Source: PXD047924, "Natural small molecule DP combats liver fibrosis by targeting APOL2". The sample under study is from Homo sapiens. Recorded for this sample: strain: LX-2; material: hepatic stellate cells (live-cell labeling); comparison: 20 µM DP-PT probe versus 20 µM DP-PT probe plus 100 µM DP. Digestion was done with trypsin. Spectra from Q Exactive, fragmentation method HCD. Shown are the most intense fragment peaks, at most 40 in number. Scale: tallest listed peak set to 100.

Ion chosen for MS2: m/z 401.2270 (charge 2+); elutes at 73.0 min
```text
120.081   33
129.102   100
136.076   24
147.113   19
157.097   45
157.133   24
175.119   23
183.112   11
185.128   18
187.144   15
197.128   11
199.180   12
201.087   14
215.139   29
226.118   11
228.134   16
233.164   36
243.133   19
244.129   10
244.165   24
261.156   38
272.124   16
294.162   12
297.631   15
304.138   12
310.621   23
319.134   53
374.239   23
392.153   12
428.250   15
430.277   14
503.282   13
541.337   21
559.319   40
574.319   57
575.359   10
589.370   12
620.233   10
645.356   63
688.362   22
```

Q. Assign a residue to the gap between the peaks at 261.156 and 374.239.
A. It works out to 113.083, which fits leucine or isoleucine (L/I) (residue mass 113.084).

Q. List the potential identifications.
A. (+43.01)-LAAELNK
Confidence: fairly high

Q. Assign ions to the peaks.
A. 129.102: a1, 147.113: y1, 157.097: b1, 228.134: b2, 244.129: y2-NH3, 261.156: y2, 272.124: int AAE, 374.239: y3, 503.282: y4, 574.319: y5, 645.356: y6

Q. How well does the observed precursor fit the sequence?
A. Referenced to the computed m/z of 401.2269, the error is +0.3 ppm.